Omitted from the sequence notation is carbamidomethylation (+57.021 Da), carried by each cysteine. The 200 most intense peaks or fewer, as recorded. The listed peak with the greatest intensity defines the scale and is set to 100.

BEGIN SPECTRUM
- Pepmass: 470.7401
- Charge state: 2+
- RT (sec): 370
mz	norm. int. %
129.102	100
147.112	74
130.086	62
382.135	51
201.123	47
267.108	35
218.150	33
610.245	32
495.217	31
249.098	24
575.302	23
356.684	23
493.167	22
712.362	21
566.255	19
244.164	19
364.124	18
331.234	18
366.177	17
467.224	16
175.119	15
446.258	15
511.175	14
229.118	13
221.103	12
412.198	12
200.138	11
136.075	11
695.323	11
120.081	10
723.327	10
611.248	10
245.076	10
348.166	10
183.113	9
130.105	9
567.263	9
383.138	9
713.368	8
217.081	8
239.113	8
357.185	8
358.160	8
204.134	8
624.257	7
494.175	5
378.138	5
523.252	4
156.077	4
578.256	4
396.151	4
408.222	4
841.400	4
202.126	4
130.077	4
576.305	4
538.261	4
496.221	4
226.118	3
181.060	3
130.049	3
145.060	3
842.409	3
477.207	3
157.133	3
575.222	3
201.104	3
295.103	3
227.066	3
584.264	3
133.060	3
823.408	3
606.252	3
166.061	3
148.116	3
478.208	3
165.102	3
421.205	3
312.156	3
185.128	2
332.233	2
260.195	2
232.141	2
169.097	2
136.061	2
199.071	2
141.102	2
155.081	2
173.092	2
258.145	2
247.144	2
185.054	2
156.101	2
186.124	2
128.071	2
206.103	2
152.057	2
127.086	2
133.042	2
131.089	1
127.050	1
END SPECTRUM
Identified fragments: 147.11 y1; 218.15 y2; 331.23 y3; 446.26 y4; 575.30 y5; 712.36 y6; 356.68 y6++; 841.40 y7; 421.21 y7++; 229.12 b2; 366.18 b3; 495.22 b4; 610.25 b5; 723.33 b6; 129.10 y1-H2O; 130.09 y1-NH3; 200.14 y2-H2O; 412.20 y7-H2O++; 348.17 b3-H2O; 477.21 b4-H2O; 201.12 a2; 467.22 a4; 157.13 int IA-CO; 185.13 int IA; 217.08 int ED-CO; 227.07 int ED-H2O; 239.11 int EH-CO; 245.08 int ED; 249.10 int EH-H2O; 267.11 int EH; 358.16 int EDI; 364.12 int HED-H2O; 378.14 int EHE-H2O; 382.14 int HED; 396.15 int EHE; 511.18 int EHED; 131.09 y1-NH3 isotope; 148.12 y1 isotope; 202.13 a2 isotope; 357.19 y6++ isotope; 383.14 int HED isotope; 496.22 b4 isotope; 576.31 y5 isotope; 611.25 b5 isotope; 713.37 y6 isotope; 842.41 y7 isotope
Rank 1: VEHEDIAK
Posterior probability: 99%
Monoisotopic mass: 939.4662 Da
Mass error: -0.5 ppm

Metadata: Cleavage enzyme: trypsin. The fragmentation method was HCD, and the measurements were made on Q Exactive HF.